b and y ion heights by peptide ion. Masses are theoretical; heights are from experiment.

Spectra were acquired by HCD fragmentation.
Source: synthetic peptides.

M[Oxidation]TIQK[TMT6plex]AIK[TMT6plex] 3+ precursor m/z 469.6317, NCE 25
249.090[29] b2
362.174[15] b3
376.276[53] y1
424.249[15] b5^2
459.331[51] y4^2
459.768[14] b6^2
489.360[36] y2
490.233[2] b4
516.310[3] b7^2
523.360[100] y5^2
560.397[45] y3
579.902[60] y6^2
630.426[15] y7^2

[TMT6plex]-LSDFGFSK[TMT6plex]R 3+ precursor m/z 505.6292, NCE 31
175.119[8] y1
266.692[1] y2^2
310.208[1] y3^2
343.254[3] b1
412.253[1] y5^2
430.286[1] b2
485.787[100] y6^2
545.313[36] b3
586.817[3] y8^2
670.884[5] b8^2
749.403[5] b5

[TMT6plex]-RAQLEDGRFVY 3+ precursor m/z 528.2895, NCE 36
182.081[28] y1
193.639[10] b1^2
229.158[3] b2^2
281.150[7] y2
293.187[10] b3^2
349.729[4] b4^2
386.271[1] b1
414.250[17] b5^2
457.308[33] b2
471.764[100] b6^2
500.275[23] b7^2
578.325[3] b8^2
584.319[1] y4
585.367[4] b3
641.341[80] y5
651.859[3] b9^2
698.451[1] b4
756.367[54] y6
827.494[3] b5
885.410[45] y7
942.521[4] b6
998.494[19] y8
1126.553[3] y9
1197.590[6] y10